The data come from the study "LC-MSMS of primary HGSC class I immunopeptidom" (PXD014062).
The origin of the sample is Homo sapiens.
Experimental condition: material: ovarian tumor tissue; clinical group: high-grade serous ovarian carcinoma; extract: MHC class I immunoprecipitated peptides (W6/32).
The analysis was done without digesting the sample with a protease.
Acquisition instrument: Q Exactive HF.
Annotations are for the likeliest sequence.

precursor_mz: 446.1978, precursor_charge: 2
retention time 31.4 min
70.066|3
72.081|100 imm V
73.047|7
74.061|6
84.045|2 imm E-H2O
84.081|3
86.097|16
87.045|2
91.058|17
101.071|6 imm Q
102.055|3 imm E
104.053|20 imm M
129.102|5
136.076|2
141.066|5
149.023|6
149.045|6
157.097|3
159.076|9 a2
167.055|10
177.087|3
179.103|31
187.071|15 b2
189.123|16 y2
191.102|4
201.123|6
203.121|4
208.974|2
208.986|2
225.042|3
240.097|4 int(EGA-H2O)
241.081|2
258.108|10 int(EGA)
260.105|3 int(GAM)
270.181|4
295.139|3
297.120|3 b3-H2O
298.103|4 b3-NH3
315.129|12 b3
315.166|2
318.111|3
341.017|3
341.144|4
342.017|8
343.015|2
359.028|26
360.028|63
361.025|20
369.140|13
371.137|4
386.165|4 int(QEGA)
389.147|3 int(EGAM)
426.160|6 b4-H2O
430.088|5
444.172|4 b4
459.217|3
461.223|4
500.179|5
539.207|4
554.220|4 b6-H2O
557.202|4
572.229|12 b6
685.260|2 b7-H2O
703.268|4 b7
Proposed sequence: GEQEGAMVA (very high)
Calculated mass: 890.3804 Da | Mass error: +0.7 ppm | Intensity explained: 42% | Cleavages seen: 5 of 8 | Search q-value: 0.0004 | Protein: Heterogeneous nuclear ribonucleoprotein D0 (HNRNPD, Q14103) | Neutral mass: 890.381 Da | Residues whose order the peaks leave open: G1-E2, G5-A6, V8-A9